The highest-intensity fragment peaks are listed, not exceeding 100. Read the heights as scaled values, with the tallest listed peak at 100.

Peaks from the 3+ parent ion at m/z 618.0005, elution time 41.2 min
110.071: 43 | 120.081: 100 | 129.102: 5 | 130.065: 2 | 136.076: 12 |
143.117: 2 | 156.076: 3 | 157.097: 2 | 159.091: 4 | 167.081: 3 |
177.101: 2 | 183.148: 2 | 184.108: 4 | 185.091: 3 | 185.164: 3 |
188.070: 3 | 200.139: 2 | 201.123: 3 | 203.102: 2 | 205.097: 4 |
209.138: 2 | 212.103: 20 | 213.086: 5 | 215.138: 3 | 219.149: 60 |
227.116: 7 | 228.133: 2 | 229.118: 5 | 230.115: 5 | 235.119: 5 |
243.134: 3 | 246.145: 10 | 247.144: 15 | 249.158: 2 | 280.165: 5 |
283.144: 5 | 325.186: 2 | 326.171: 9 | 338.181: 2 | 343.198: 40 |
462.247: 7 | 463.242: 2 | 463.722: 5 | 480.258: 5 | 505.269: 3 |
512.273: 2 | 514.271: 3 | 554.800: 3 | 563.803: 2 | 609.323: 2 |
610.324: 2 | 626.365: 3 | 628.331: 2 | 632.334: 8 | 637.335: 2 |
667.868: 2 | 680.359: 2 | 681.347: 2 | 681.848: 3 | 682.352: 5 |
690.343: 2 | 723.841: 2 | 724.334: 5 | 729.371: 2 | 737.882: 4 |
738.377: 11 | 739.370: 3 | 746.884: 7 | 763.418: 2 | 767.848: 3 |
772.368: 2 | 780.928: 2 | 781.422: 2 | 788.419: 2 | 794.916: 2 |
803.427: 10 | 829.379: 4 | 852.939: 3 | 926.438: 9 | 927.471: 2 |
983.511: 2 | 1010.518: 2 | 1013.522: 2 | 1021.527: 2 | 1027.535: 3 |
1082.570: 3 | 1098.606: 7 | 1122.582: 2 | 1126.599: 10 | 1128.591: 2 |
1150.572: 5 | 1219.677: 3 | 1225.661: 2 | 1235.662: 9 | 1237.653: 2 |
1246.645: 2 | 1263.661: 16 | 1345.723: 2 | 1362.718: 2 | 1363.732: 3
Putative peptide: FVLENLRHYTVHPNL (99%)
Modified residues: none
Chemical formula: C86H130N24O22
Calculated mass: 1850.9792 Da
Bonds covered: 7 of 14
Neutral mass: 1850.980 Da
Matched peaks:
m/z 110.071: imm(H)
m/z 120.081: imm(F)
m/z 136.076: imm(Y)
m/z 184.108: int. PN-CO
m/z 201.123: int. TV
m/z 212.103: int. PN
m/z 215.138: int. LE-CO
m/z 219.149: a2+
m/z 228.133: y2-H2O+
m/z 229.118: y2-NH3+
m/z 235.119: int. HP
m/z 243.134: int. LE
m/z 246.145: y2+
m/z 247.144: b2+
m/z 325.186: y3-H2O+
m/z 326.171: y3-NH3+
m/z 338.181: int. TVH
m/z 343.198: y3+
m/z 462.247: y4-H2O+
m/z 480.258: y4+
m/z 628.331: b10-H2O++
m/z 637.335: b10++
m/z 682.352: y11++
m/z 737.882: y12-H2O++
m/z 738.377: y12-NH3++
m/z 746.884: y12++
m/z 794.916: b13-H2O++
m/z 803.427: y13++
m/z 1345.723: y11-H2O+
m/z 1363.732: y11+

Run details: Sample conditions: run type: standard. MS2 fragmentation method: HCD. The sample consists of synthetic peptides.